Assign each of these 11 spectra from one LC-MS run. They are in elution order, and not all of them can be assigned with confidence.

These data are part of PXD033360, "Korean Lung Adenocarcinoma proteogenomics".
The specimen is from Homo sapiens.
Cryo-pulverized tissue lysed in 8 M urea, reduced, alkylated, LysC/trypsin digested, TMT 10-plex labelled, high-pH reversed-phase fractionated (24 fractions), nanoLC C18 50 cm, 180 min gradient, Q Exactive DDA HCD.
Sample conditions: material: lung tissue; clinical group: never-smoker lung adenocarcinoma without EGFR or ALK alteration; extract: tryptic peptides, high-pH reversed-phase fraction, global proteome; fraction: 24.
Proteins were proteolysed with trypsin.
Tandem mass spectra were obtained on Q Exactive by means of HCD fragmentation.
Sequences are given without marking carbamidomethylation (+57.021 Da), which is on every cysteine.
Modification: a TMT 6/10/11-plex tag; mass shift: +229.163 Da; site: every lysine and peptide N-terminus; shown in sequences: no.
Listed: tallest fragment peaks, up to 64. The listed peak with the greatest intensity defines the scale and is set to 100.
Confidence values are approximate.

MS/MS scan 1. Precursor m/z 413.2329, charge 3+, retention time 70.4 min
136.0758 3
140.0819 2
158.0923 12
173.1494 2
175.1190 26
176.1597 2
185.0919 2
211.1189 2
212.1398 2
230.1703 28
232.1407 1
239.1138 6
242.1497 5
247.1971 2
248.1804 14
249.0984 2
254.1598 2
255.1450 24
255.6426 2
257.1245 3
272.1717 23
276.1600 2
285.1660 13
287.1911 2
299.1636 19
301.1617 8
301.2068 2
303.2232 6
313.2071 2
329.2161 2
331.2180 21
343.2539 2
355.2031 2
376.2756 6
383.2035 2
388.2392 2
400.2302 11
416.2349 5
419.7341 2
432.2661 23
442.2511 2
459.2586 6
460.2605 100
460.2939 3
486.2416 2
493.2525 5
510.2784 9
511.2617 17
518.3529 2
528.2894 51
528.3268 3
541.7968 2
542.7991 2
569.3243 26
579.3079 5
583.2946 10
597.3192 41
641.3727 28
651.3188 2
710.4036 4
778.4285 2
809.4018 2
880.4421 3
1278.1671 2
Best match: TQ[Deamidated]HIQQPR
Confidence in the match: confident
Mods: deamidation on Q2 | Explained intensity: 79% | Cleavages seen: 7 of 7 | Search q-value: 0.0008 | Organism: Homo sapiens | Precursor neutral mass: 1236.677 Da
Annotation: y1-NH3 at 158.0923; y1 at 175.1190; cleaved tag at 230.1703; internal IQ at 242.1497; y2-H2O at 254.1598; y2-NH3 at 255.1450; internal QQ at 257.1245; y2 at 272.1717; b3++ at 299.1636; a1 at 303.2232; b1 at 331.2180; y3-NH3 at 383.2035; y3 at 400.2302; b5++ at 419.7341; a2 at 432.2661; b2-H2O at 442.2511; b2 at 460.2605; y4-H2O at 510.2784; y4-NH3 at 511.2617; y4 at 528.2894; a3 at 569.3243; b3-H2O at 579.3079; b3 at 597.3192; y5 at 641.3727; b4 at 710.4036; y6 at 778.4285

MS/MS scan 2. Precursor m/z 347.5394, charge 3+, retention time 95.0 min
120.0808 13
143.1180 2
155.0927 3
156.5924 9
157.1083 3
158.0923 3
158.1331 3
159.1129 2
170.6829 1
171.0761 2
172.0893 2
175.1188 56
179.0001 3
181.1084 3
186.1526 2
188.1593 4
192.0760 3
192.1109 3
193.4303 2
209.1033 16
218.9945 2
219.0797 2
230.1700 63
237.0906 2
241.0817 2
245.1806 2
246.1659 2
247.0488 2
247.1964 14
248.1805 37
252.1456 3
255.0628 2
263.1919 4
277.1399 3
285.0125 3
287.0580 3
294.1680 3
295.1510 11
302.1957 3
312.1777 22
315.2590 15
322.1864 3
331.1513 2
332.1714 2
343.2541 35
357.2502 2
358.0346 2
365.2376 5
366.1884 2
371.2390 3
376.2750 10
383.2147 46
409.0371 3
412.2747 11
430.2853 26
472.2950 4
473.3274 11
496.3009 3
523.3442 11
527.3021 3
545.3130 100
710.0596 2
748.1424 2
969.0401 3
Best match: LSDIAHR
Confidence in the match: confident
Mods: only the fixed ones | Explained intensity: 70% | Cleavages seen: 6 of 6 | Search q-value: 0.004 | Organism: Homo sapiens | Precursor neutral mass: 1039.596 Da
Annotation: y2++ at 156.5924; y1-H2O at 157.1083; y1-NH3 at 158.0923; y1 at 175.1188; internal AH-CO at 181.1084; y3++ at 192.1109; internal AH at 209.1033; cleaved tag at 230.1700; y2-H2O at 294.1680; y2-NH3 at 295.1510; y2 at 312.1777; a1 at 315.2590; internal IAH at 322.1864; b1 at 343.2541; y3-NH3 at 366.1884; y3 at 383.2147; b2-H2O at 412.2747; b2 at 430.2853; y4 at 496.3009; b3-H2O at 527.3021; b3 at 545.3130

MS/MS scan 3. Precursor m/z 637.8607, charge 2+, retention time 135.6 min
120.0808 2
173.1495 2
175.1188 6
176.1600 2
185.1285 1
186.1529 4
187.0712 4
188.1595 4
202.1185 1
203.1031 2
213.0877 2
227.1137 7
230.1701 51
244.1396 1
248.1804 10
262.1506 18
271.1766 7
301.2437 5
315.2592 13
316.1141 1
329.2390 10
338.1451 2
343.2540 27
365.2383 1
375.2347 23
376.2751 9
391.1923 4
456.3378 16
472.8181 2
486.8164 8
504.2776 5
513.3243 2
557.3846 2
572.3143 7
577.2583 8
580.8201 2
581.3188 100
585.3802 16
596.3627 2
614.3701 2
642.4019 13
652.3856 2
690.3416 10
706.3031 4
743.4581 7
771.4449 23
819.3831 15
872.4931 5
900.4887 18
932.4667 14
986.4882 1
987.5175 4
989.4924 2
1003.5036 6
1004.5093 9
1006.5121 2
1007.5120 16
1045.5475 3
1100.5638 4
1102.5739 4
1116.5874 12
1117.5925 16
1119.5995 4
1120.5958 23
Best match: LLEGEESRL
Confidence in the match: possible
Competing matches: LLEGEESRI (possible)
The I/L forms fit the peaks equally well.
Precursor neutral mass: 1273.707 Da
Annotation for the leading candidate: cleaved tag at 230.1701; y2-NH3 at 271.1766; a1 at 315.2592; internal EGE at 316.1141; b1 at 343.2540; y3 at 375.2347; b2 at 456.3378; y4 at 504.2776; a3 at 557.3846; b8++ at 572.3143; b3 at 585.3802; b4 at 642.4019; y6 at 690.3416; b5 at 771.4449; y7 at 819.3831; a6 at 872.4931; b6 at 900.4887; y8 at 932.4667; b7 at 987.5175

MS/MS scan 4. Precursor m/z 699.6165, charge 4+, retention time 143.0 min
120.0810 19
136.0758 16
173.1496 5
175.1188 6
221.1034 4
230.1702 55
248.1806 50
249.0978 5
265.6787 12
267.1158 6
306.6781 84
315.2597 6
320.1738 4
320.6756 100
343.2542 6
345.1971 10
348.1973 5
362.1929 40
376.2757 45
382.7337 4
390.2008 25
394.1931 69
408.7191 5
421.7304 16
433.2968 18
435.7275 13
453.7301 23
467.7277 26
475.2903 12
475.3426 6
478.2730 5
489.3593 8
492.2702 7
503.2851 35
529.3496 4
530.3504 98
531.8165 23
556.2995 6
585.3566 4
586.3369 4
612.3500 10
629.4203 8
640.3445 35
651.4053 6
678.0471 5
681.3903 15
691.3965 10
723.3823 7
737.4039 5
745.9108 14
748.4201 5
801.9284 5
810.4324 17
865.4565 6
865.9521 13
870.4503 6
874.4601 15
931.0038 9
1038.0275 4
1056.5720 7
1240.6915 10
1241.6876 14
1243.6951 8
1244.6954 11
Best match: CLHM[Oxidation]FLQEEAIDRNYVPGK with an M+1 precursor
Confidence in the match: confident
Mods: oxidation on M4 | Explained intensity: 63% | Cleavages seen: 14 of 18 | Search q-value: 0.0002 | Organism: Homo sapiens | Precursor neutral mass: 2794.437 Da (M+1 peak)
Annotation: imm. F at 120.0810; imm. Y at 136.0758; cleaved tag at 230.1702; y3++ at 265.6787; b3++ at 320.6756; y1 at 376.2757; b1 at 390.2008; b4++ at 394.1931; y2 at 433.2968; b5++ at 467.7277; a2 at 475.2903; b2 at 503.2851; y3 at 530.3504; y7++ at 531.8165; a3 at 612.3500; y4 at 629.4203; b3 at 640.3445; y10++ at 681.3903; b4-CH4SO at 723.3823; y11-NH3++ at 737.4039; y11++ at 745.9108; y12++ at 810.4324; y13-H2O++ at 865.4565; y13-NH3++ at 865.9521; b5-CH4SO at 870.4503; y13++ at 874.4601; y14++ at 931.0038

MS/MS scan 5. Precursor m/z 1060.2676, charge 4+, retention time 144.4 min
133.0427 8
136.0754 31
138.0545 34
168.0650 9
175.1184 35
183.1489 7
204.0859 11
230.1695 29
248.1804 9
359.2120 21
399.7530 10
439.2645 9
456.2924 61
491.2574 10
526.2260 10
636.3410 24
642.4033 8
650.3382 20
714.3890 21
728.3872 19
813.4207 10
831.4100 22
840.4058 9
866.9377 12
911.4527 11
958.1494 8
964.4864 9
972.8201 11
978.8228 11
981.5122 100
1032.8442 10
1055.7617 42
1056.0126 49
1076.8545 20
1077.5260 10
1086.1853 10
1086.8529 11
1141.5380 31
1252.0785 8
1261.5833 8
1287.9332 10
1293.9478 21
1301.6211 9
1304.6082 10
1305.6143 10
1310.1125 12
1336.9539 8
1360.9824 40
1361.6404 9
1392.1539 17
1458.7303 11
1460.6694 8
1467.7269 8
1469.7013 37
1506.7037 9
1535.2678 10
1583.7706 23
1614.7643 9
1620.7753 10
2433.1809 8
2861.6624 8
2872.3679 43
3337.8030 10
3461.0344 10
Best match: ELGLREENEGVYN[Deamidated]GSWGGRGEVITTYCPANNEPIAR
Confidence in the match: unlikely
Competing matches: ELGLREENEGVYNGSWGGR[Deamidated]GEVITTYCPANNEPIAR (unlikely); ELGLREENEGVYNGSWGGRGEVITTYCPANNEPIAR with an M+1 precursor (unlikely)
Precursor neutral mass: 4237.041 Da
Annotation for the leading candidate: imm. C(cam) at 133.0427; imm. Y at 136.0754; y1 at 175.1184; cleaved tag at 230.1695; b1 at 359.2120; b5++ at 399.7530; y4-NH3 at 439.2645; y4 at 456.2924; y9++ at 491.2574; internal PANNE at 526.2260; b4 at 642.4033; b9++ at 650.3382; b11++ at 728.3872; y7 at 813.4207; b23+++ at 911.4527; y9-NH3 at 964.4864; b25+++ at 978.8228; y9 at 981.5122; prec-H2O++++ at 1055.7617; prec-NH3++++ at 1056.0126; y10 at 1141.5380; b21-NH3++ at 1252.0785; b32+++ at 1261.5833; b33+++ at 1293.9478; b22-NH3++ at 1301.6211; y11 at 1304.6082; y11 iso1 at 1305.6143; b22++ at 1310.1125; y25++ at 1392.1539; b25-H2O++ at 1458.7303; b25++ at 1467.7269; y13 at 1506.7037; b27-NH3++ at 1620.7753

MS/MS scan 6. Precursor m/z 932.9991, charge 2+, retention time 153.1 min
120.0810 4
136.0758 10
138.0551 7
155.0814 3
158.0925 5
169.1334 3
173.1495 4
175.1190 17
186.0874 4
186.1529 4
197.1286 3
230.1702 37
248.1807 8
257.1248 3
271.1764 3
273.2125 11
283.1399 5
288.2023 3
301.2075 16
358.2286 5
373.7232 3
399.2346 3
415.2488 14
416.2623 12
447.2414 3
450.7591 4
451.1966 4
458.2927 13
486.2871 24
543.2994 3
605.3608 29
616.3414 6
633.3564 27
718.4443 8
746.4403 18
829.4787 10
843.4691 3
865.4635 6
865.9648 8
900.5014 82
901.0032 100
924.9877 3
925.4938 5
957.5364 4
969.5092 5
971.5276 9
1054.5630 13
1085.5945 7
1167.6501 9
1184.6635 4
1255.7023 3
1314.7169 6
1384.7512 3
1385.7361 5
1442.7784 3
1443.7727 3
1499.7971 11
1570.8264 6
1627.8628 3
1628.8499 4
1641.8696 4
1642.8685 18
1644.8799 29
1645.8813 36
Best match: AGGAFLM[Oxidation]AGQVAEQLR with an M+1 precursor
Confidence in the match: confident
Mods: oxidation on M7 | Explained intensity: 73% | Cleavages seen: 12 of 15 | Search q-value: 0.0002 | Organism: Homo sapiens | Precursor neutral mass: 1863.984 Da (M+1 peak)
Annotation: imm. F at 120.0810; y1-NH3 at 158.0925; y1 at 175.1190; internal GGA at 186.0874; cleaved tag at 230.1702; internal AGQ at 257.1248; y2-NH3 at 271.1764; a1 at 273.2125; y2 at 288.2023; b1 at 301.2075; b2 at 358.2286; y3-NH3 at 399.2346; b3 at 415.2488; y3 at 416.2623; a4 at 458.2927; b4 at 486.2871; a5 at 605.3608; y5 at 616.3414; b5 at 633.3564; a6 at 718.4443; b6 at 746.4403; b7-CH4SO at 829.4787; y7 at 843.4691; prec-CH4SO++ at 900.5014; prec-CH4SO++ iso1 at 901.0032; b9-CH4SO at 957.5364; y9 at 971.5276; y10-CH4SO at 1054.5630; b10-CH4SO at 1085.5945; y11-CH4SO at 1167.6501; b11-CH4SO at 1184.6635; b12-CH4SO at 1255.7023; y12-CH4SO at 1314.7169; b13-CH4SO at 1384.7512; y14-CH4SO at 1442.7784; y14-CH4SO iso1 at 1443.7727; y15-CH4SO at 1499.7971

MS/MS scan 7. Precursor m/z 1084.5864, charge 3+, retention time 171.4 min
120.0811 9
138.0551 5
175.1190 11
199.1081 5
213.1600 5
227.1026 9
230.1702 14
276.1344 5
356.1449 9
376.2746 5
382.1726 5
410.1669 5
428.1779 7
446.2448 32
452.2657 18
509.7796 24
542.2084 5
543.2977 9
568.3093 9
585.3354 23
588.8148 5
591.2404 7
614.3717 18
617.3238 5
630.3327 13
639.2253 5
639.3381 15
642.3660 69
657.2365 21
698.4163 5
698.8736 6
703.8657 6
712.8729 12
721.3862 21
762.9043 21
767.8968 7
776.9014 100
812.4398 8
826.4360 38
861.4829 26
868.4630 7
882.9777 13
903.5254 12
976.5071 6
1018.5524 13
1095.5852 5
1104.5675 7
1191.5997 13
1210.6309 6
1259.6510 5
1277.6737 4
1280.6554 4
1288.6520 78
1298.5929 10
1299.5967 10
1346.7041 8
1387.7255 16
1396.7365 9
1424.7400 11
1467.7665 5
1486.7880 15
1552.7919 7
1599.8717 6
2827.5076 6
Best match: RAFAIDDTGTFQVIVVPSGADYIPALER with an M+1 precursor
Confidence in the match: confident
Mods: only the fixed ones | Explained intensity: 64% | Cleavages seen: 17 of 27 | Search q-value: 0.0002 | Organism: Homo sapiens | Precursor neutral mass: 3250.737 Da (M+1 peak)
Annotation: imm. F at 120.0811; y1 at 175.1190; internal VI at 213.1600; cleaved tag at 230.1702; internal FQ at 276.1344; internal PSGAD at 428.1779; b6++ at 452.2657; b7++ at 509.7796; y5-NH3 at 568.3093; y5 at 585.3354; b9++ at 588.8148; internal PSGADY at 591.2404; b10-H2O++ at 630.3327; b10++ at 639.3381; y6 at 698.4163; b11-H2O++ at 703.8657; b11++ at 712.8729; b12-H2O++ at 767.8968; b12++ at 776.9014; b13++ at 826.4360; y7 at 861.4829; b14++ at 882.9777; b6 at 903.5254; y8 at 976.5071; b7 at 1018.5524; y10 at 1104.5675; y11 at 1191.5997; b10-H2O at 1259.6510; b10 at 1277.6737; y12 at 1288.6520; y13 at 1387.7255; a11 at 1396.7365; b11 at 1424.7400; y14 at 1486.7880; b12 at 1552.7919; y15 at 1599.8717

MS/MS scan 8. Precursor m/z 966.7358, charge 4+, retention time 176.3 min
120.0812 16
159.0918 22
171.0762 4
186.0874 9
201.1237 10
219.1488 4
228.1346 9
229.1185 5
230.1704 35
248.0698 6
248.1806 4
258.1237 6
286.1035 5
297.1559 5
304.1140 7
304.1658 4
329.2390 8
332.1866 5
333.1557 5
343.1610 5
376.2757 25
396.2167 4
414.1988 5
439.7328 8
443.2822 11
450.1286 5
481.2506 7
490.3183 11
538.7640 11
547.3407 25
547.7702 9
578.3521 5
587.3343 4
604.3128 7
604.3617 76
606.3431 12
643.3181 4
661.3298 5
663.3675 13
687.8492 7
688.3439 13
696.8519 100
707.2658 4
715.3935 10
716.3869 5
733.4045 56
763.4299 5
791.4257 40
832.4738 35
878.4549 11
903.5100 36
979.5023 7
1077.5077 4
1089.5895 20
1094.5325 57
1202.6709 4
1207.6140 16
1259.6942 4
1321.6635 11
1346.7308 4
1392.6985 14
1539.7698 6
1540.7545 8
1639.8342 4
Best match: VNYGQSTDINAFVGAVSLSCSDSGLWAVEGGNK with an M+3 precursor
Confidence in the match: confident
Mods: only the fixed ones | Explained intensity: 76% | Cleavages seen: 23 of 32 | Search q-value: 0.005 | Organism: Homo sapiens | Precursor neutral mass: 3862.914 Da (M+3 peak)
Annotation: imm. F at 120.0812; imm. W at 159.0918; internal GQ at 186.0874; internal SL at 201.1237; internal IN at 228.1346; internal DI at 229.1185; cleaved tag at 230.1704; internal SC at 248.0698; internal WA at 258.1237; internal STD-H2O at 286.1035; internal STD at 304.1140; internal FVG at 304.1658; b1 at 329.2390; internal NAF at 333.1557; internal DIN at 343.1610; y1 at 376.2757; internal DINA at 414.1988; b2 at 443.2822; internal SCSD at 450.1286; y2 at 490.3183; y3 at 547.3407; a3 at 578.3521; y4-NH3 at 587.3343; y4 at 604.3617; b3 at 606.3431; b4 at 663.3675; y5-H2O at 715.3935; y5 at 733.4045; a5 at 763.4299; b5 at 791.4257; y6 at 832.4738; b6 at 878.4549; y7 at 903.5100; b7 at 979.5023; b8-NH3 at 1077.5077; y8 at 1089.5895; b8 at 1094.5325; y9 at 1202.6709; b9 at 1207.6140; y10 at 1259.6942; b10 at 1321.6635; y11 at 1346.7308; b11 at 1392.6985; b12 at 1539.7698

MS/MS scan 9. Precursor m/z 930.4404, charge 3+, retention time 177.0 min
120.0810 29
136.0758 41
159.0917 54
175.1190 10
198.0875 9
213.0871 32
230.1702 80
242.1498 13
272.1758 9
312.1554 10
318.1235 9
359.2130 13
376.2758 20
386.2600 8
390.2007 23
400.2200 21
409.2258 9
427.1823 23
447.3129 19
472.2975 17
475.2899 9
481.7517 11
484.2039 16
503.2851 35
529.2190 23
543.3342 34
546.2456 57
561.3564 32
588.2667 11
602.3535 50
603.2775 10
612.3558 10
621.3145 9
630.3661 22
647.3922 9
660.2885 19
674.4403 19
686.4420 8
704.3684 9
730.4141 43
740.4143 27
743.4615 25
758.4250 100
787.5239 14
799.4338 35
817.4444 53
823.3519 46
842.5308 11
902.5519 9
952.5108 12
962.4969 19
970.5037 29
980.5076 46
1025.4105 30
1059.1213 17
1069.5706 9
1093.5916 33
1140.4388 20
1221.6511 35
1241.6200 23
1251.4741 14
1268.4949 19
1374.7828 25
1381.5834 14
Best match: CIVQSYLQWLQDSDYNPNCR with an M+1 precursor
Confidence in the match: confident
Mods: only the fixed ones | Explained intensity: 55% | Cleavages seen: 16 of 19 | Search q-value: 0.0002 | Organism: Homo sapiens | Precursor neutral mass: 2788.299 Da (M+1 peak)
Annotation: imm. Y at 136.0758; imm. W at 159.0917; y1 at 175.1190; cleaved tag at 230.1702; internal LQ at 242.1498; y2-NH3 at 318.1235; b1 at 390.2007; a2 at 475.2899; b2 at 503.2851; y4-NH3 at 529.2190; y4 at 546.2456; b3 at 602.3535; y5 at 660.2885; b4 at 730.4141; b5-H2O at 799.4338; b5 at 817.4444; y6 at 823.3519; a6 at 952.5108; b6-H2O at 962.4969; b6 at 980.5076; y8 at 1025.4105; b7 at 1093.5916; y9 at 1140.4388; b8 at 1221.6511; y10-NH3 at 1251.4741; y10 at 1268.4949; y11 at 1381.5834

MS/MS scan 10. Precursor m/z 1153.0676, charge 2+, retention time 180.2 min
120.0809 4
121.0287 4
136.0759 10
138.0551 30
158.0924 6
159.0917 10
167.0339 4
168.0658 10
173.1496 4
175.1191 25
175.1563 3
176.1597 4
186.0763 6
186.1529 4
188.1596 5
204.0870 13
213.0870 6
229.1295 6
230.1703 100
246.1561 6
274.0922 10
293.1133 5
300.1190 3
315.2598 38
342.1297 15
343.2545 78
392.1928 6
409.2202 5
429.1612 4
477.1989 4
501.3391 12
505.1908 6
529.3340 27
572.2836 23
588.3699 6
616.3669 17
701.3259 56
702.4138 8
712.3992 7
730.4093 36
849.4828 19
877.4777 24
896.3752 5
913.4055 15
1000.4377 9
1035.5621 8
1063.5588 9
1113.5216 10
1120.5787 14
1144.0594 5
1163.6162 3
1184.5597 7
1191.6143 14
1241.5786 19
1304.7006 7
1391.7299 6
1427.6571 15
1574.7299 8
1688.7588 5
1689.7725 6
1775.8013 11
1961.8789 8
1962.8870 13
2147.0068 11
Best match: LWSNFWGALSPDEYYAR with an M+1 precursor
Confidence in the match: confident
Mods: only the fixed ones | Explained intensity: 87% | Cleavages seen: 15 of 16 | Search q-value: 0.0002 | Organism: Homo sapiens | Precursor neutral mass: 2304.121 Da (M+1 peak)
Annotation: imm. F at 120.0809; imm. Y at 136.0759; y1-NH3 at 158.0924; imm. W at 159.0917; y1 at 175.1191; internal PD at 213.0870; y2-NH3 at 229.1295; cleaved tag at 230.1703; y2 at 246.1561; internal EY at 293.1133; internal SPD at 300.1190; a1 at 315.2598; internal PDE at 342.1297; b1 at 343.2545; y3-NH3 at 392.1928; y3 at 409.2202; internal SPDE at 429.1612; a2 at 501.3391; internal PDEY at 505.1908; b2 at 529.3340; y4 at 572.2836; a3 at 588.3699; b3 at 616.3669; y5 at 701.3259; a4 at 702.4138; b4-H2O at 712.3992; b4 at 730.4093; a5 at 849.4828; b5 at 877.4777; y7-NH3 at 896.3752; y7 at 913.4055; y8 at 1000.4377; a6 at 1035.5621; b6 at 1063.5588; y9 at 1113.5216; b7 at 1120.5787; prec-NH3++ at 1144.0594; a8 at 1163.6162; y10 at 1184.5597; b8 at 1191.6143; y11 at 1241.5786; b9 at 1304.7006; b10 at 1391.7299; y12 at 1427.6571; y13 at 1574.7299; y14 at 1688.7588; y14 iso1 at 1689.7725; y15 at 1775.8013; y16 at 1961.8789; y16 iso1 at 1962.8870

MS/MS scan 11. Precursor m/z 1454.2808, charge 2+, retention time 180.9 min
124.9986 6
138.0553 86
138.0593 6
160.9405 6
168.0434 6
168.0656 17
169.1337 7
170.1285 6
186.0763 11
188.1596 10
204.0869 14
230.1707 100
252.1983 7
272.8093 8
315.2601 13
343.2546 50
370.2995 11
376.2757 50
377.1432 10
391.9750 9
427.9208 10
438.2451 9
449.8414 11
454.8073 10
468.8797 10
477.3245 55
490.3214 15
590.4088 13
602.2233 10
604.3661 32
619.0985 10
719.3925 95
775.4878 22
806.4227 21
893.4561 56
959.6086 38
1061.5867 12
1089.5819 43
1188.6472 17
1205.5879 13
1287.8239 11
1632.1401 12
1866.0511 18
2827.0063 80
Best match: LFNDSSPVVLEESWDALNAITK with an M+1 precursor
Confidence in the match: confident
Mods: only the fixed ones | Explained intensity: 61% | Cleavages seen: 13 of 21 | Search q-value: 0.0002 | Organism: Homo sapiens | Precursor neutral mass: 2906.547 Da (M+1 peak)
Annotation: cleaved tag at 230.1707; a1 at 315.2601; b1 at 343.2546; y1 at 376.2757; internal FND at 377.1432; y2 at 477.3245; b2 at 490.3214; y3 at 590.4088; b3 at 604.3661; b4 at 719.3925; y5 at 775.4878; b5 at 806.4227; b6 at 893.4561; y7 at 959.6086; a8 at 1061.5867; b8 at 1089.5819; b9 at 1188.6472